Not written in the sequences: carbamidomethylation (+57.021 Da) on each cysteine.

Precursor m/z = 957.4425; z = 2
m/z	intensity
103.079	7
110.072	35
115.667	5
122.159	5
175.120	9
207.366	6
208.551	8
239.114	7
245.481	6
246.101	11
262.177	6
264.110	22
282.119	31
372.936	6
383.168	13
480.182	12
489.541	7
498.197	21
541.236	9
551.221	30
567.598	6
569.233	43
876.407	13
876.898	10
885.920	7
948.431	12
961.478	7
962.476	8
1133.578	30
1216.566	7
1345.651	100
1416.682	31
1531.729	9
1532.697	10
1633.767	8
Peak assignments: y1 +R 175.12; y8 961.48; y10 +TA 1133.58; y12 +PD 1345.65; y13 +A 1416.68; y14 +D 1531.73; b3 +GSH 282.12; b4 +T 383.17; b5 +D 498.20; b6 +A 569.23; y16-H2O^2 876.41; y16-NH3^2 876.90; b3-H2O 264.11; b5-H2O 480.18; b6-H2O 551.22; a6 541.24; parent-H2O^2 948.43; internal HT 239.11; imm(H) 110.07; y8 13C 962.48
Interpretation: GSHTDAPDTATGNCLLQR
ID confidence: 90%
Other contenders: n/a
Formula: C76H124N26O30S
Calculated mass: 1912.8697 Da
Error: +0.4 ppm
Explained intensity: 81%
Bond coverage: 7 of 17
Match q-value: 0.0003
Order taken from the database: G1-H3, P7-D8, T9-A10, T11-Q17

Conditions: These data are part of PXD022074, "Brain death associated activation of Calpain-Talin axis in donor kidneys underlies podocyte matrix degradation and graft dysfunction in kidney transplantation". Organism of origin: Homo sapiens. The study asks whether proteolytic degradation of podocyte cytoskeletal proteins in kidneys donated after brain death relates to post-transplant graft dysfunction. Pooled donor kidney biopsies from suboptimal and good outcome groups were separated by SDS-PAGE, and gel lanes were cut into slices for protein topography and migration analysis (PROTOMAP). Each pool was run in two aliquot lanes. The sample: run type: fraction series; material: kidney cortex biopsy, pooled; fraction: gel slice 06. Protein cleavage by trypsin. Instrument of acquisition: Q Exactive HF.